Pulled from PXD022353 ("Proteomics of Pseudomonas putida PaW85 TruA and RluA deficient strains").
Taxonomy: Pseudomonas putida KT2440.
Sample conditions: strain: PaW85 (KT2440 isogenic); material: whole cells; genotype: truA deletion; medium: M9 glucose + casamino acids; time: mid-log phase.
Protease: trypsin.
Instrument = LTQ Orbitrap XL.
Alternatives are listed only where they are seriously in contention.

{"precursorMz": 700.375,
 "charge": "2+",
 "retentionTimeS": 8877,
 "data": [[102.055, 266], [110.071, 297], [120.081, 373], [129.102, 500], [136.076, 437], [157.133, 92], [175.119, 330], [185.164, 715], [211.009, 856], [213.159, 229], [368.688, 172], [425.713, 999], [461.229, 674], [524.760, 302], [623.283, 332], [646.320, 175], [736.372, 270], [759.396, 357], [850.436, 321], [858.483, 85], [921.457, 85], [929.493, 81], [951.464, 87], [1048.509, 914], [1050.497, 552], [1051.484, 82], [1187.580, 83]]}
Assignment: LVEEAVIEAAAER
How sure: confident, 99%
Mods: none; Chemical formula: C60H102N16O22; Calculated mass: 1398.7355 Da; Matched intensity: 24%; Cleavages seen: 6 of 12; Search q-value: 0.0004; Species: Pseudomonas putida; Stretches of unproven order: L1-V2, E8-E12
Peak annotations:
175.119,y1
646.320,y6
759.396,y7
858.483,y8
929.493,y9
1187.580,y11
213.159,b2
185.164,a2
102.055,E immonium